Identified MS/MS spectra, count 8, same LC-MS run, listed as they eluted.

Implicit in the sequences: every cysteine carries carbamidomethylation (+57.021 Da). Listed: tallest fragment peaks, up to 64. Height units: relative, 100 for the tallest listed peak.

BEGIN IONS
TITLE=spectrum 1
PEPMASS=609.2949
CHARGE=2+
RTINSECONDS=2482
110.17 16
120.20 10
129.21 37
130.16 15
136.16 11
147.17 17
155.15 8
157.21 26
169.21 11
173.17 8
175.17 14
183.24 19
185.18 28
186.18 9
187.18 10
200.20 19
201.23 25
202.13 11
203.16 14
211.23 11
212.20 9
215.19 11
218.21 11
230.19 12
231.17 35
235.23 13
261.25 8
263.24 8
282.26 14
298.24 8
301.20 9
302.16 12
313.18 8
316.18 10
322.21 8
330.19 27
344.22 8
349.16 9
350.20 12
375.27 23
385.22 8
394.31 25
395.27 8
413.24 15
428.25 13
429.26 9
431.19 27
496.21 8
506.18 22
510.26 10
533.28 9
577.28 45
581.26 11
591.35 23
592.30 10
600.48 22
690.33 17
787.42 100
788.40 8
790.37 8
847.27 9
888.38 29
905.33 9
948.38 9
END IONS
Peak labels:
147.17 y1
261.25 y2
375.27 y4
506.18 y5
577.28 y6
690.33 y7
787.42 y8
394.31 y8 2+
888.38 y9
231.17 b2
330.19 b3
431.19 b4
129.21 y1-H2O
301.20 y3-NH3
413.24 b4-H2O
510.26 b5-H2O
203.16 a2
302.16 a3
600.48 p-H2O 2+
788.40 y8 iso1
Peptide call: DDVTPIAMGGNK
Probability: 0.99
PTMs: none | Error: -0.4 ppm | Explained intensity: 49% | Backbone bonds with an ion: 9 of 11 | Precursor neutral mass: 1216.575 Da | Order not shown by the fragments: none

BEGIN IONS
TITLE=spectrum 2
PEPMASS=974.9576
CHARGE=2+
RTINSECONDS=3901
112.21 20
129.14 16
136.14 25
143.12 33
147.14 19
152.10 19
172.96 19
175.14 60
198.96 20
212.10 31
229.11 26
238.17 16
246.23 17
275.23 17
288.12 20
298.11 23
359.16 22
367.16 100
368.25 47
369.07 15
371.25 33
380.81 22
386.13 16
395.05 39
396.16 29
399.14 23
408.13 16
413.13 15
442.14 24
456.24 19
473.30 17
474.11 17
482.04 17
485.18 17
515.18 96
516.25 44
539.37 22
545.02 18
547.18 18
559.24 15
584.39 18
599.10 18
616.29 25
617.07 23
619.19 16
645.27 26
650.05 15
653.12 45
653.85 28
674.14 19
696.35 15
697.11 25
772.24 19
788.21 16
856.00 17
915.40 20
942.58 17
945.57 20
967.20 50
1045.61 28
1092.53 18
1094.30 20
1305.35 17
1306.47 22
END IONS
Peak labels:
645.27 y5
653.12 b11 2+
399.14 y3-H2O
674.14 b6-NH3
147.14 a2
175.14 y1 or b2
288.12 b3 or y2
136.14 immonium Y
Peptide call: SSLRCSSFTYDEVELR
Probability: 0.90
PTMs: only the fixed ones | Error: +0.5 ppm | Explained intensity: 15% | Backbone bonds with an ion: 1 of 15 | Precursor neutral mass: 1947.901 Da | Order not shown by the fragments: S1-D11, E12-R16

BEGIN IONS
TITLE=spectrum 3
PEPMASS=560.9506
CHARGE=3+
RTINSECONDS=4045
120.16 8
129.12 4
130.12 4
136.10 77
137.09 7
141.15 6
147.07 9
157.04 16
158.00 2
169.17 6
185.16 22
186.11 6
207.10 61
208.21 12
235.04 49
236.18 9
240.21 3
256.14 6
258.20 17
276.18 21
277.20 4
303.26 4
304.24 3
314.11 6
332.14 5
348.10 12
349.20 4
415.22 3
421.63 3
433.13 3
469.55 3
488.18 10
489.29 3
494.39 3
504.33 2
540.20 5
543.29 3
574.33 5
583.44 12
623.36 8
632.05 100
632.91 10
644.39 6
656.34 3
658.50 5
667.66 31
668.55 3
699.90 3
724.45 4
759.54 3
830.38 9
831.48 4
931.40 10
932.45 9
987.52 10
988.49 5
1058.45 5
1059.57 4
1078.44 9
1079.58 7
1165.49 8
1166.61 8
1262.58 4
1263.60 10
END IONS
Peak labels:
147.07 y1
276.18 y2
488.18 y4
644.39 y5
830.38 y6
931.40 y7
1078.44 y8
1165.49 y9
583.44 y9 2+
1262.58 y10
632.05 y10 2+
667.66 y11 2+
235.04 b2
348.10 b3
129.12 y1-H2O
574.33 y9-H2O 2+
207.10 a2
120.16 immonium F
136.10 immonium Y
489.29 y4 iso1
831.48 y6 iso1
1079.58 y8 iso1
Peptide call: YAIAPSFTWRPDEK
Probability: 0.99
PTMs: none | Error: -0.5 ppm | Explained intensity: 64% | Backbone bonds with an ion: 11 of 13 | Precursor neutral mass: 1679.830 Da | Order not shown by the fragments: Y1-A2, P11-D12

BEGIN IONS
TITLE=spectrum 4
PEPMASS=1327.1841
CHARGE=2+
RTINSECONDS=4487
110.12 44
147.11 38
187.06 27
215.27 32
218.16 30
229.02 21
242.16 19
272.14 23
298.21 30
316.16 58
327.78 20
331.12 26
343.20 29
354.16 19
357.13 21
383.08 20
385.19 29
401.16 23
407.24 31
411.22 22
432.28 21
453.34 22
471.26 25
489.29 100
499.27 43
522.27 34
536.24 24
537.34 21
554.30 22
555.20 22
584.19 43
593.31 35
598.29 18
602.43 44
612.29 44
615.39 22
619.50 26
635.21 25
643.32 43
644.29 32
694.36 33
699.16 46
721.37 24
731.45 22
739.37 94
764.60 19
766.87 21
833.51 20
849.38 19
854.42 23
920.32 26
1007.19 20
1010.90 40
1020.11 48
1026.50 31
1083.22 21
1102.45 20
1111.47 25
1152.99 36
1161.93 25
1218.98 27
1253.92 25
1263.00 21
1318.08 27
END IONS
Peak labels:
147.11 y1
218.16 y2
331.12 y3
432.28 y4
489.29 y5
602.43 y6
739.37 y7
854.42 y8
1020.11 y19 2+
215.27 b2
316.16 b3
615.39 b6
1026.50 b19 2+
1083.22 b20 2+
471.26 y5-H2O
298.21 b3-H2O
411.22 b4-H2O
187.06 a2
1318.08 p-H2O 2+
110.12 immonium H
Peptide call: TLTIADNGVGMNRDEVIDHLGTIAK
Probability: 0.90
PTMs: none | Error: -0.2 ppm | Explained intensity: 39% | Backbone bonds with an ion: 11 of 24 | Precursor neutral mass: 2652.354 Da | Order not shown by the fragments: T1-L2, I4-D6, N7-I17

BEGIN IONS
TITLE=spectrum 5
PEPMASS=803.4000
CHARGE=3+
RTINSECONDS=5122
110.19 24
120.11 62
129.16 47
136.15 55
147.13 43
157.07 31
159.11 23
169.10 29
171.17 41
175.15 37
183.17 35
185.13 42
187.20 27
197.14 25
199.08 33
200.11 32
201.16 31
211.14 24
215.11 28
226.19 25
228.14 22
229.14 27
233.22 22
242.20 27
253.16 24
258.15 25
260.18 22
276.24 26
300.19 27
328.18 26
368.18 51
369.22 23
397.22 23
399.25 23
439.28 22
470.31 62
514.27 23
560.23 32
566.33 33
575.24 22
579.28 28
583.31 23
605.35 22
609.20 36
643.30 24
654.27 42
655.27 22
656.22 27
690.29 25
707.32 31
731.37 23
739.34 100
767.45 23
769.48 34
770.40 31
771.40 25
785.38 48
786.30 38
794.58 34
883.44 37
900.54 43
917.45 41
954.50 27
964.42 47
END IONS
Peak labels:
175.15 y1
276.24 y2
560.23 y5
707.32 y6
964.42 y9
900.54 y17 2+
253.16 b2
397.22 b4
199.08 b4 2+
609.20 b6
579.28 b11 2+
157.07 y1-H2O
258.15 y2-H2O
690.29 y6-NH3
110.19 immonium H
120.11 immonium F
Peptide call: DHGSLVSLSNFSTVGSLM(+15.99)GNLTR
Probability: 0.90
PTMs: oxidation on M18 | Error: -0.8 ppm | Explained intensity: 25% | Backbone bonds with an ion: 9 of 22 | Precursor neutral mass: 2407.178 Da | Order not shown by the fragments: D1-H2, G3-S4, L5-V6, S7-F11, S12-V14, G15-L17, G19-L21

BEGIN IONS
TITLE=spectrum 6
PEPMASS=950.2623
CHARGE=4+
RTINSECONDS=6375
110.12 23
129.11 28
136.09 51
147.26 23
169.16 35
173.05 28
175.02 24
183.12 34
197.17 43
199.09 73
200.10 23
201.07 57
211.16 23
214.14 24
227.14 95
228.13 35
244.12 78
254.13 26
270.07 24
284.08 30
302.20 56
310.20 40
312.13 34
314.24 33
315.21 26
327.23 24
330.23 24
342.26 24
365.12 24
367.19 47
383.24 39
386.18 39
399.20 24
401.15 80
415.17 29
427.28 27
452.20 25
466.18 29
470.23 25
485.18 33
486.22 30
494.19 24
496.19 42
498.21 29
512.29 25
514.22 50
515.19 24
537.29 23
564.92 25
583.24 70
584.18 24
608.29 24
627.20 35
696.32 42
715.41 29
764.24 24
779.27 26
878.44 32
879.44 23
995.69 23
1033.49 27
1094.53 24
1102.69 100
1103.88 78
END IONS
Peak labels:
147.26 y1
244.12 y2
494.19 y4
608.29 y6
201.07 b2
330.23 b3
401.15 b4
514.22 b5
129.11 y1-H2O
183.12 b2-H2O
312.13 b3-H2O
496.19 b5-H2O
583.24 b6-H2O
696.32 b7-H2O
173.05 a2
302.20 a3
110.12 immonium H
584.18 b6-H2O iso1
Peptide call: VTEALSIPVIGIGAGNVTDGQILVMHDAFGITGGHIPK
Probability: 0.90
PTMs: none | Error: +0.4 ppm | Explained intensity: 32% | Backbone bonds with an ion: 8 of 37 | Precursor neutral mass: 3797.020 Da | Order not shown by the fragments: V1-T2, S6-T32, H35-I36

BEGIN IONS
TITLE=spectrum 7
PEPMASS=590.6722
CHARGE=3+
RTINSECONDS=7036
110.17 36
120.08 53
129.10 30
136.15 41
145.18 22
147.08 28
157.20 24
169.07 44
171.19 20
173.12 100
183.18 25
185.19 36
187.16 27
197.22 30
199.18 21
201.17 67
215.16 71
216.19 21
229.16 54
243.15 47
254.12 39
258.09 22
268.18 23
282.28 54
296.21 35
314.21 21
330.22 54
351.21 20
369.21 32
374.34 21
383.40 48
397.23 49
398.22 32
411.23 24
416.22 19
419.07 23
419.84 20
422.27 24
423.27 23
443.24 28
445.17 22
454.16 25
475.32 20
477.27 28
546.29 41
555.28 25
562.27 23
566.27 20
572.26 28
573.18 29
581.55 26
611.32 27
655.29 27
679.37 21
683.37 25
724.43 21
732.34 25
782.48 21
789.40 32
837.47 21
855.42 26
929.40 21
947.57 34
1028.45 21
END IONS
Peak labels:
147.08 y1
374.34 y3
445.17 y4
546.29 y5
732.34 y7
789.40 y8
947.57 y10
201.17 b2
330.22 b3
443.24 b4
611.32 b6
724.43 b7
129.10 y1-H2O
183.18 b2-H2O
173.12 a2
Peptide call: SLELPAIVGTGSVTAQVK
Probability: 0.99
PTMs: none | Error: +0.7 ppm | Explained intensity: 27% | Backbone bonds with an ion: 12 of 17 | Precursor neutral mass: 1768.995 Da | Order not shown by the fragments: S1-L2, P5-A6, G9-T10, S12-V13, Q16-V17

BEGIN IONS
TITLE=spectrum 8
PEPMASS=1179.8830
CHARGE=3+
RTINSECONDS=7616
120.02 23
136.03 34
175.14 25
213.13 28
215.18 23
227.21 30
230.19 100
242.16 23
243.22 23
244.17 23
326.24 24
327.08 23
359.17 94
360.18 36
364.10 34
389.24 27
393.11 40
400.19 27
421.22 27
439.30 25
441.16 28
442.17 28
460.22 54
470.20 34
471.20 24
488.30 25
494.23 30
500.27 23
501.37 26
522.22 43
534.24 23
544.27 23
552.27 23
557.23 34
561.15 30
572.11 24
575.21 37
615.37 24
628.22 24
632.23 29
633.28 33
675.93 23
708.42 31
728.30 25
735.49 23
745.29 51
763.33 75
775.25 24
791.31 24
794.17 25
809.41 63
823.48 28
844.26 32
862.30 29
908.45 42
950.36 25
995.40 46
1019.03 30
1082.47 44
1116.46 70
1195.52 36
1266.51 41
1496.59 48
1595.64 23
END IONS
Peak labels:
175.14 y1
500.27 y4
628.22 y5
791.31 y6
1116.46 y9
1195.52 y22 2+
552.27 b5
1496.59 b13
534.24 b5-H2O
120.02 immonium F
136.03 immonium Y
Peptide call: FMSDASIYAYLSM(+15.99)EQAVADAGLAPEVYQNNPR
Probability: 0.90
PTMs: oxidation on M13 | Error: +1.2 ppm | Explained intensity: 16% | Backbone bonds with an ion: 8 of 31 | Precursor neutral mass: 3536.627 Da | Order not shown by the fragments: F1-A5, S6-Y10, L11-M13, E14-A23, P24-V26, N29-P31

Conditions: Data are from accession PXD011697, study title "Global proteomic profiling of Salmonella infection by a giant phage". The sample was prepared from Salmonella phage SPN3US. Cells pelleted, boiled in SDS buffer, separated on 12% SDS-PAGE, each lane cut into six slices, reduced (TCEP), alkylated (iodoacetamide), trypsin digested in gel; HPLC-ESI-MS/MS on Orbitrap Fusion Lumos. Sample conditions: material: cells; medium: M9CA medium with glucose. The protease used was trypsin. Tandem mass spectra were obtained on Orbitrap Fusion Lumos. MS2 resolution: low (0.5 m/z tolerance).